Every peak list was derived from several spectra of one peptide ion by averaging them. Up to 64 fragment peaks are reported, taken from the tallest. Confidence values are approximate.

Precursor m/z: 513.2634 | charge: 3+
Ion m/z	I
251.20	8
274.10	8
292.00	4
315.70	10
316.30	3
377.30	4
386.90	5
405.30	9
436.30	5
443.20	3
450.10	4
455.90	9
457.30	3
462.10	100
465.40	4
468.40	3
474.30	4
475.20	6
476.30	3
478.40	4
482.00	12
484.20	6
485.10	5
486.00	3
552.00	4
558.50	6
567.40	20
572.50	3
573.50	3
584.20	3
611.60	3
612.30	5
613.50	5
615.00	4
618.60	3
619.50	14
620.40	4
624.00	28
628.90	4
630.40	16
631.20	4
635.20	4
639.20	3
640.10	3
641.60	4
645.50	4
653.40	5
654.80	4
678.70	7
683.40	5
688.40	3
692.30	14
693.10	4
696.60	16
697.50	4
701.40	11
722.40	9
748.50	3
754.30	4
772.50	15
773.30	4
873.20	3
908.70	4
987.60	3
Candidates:
1) GPHLFTIAAHGSSDK, 99%
Molecular formula: C68H104N20O21
Monoisotopic mass: 1536.7685 Da
Explained intensity: 55%
Species: Schizosaccharomyces pombe
Fragment matches: 436.30: y4 | 630.40: y6 | 315.70: y6++ | 701.40: y7 | 772.50: y8 | 386.90: y8++ | 567.40: y11++ | 624.00: y12++ | 692.30: y13++ | 462.10: y13+++ | 405.30: b4 | 653.40: b6 | 908.70: b9 | 552.00: b11++ | 696.60: b14++ | 612.30: y6-H2O | 748.50: b7-H2O

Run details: Species: Schizosaccharomyces pombe. Peptide fragmentation: CID. Fragment m/z values are accurate only to about 0.5.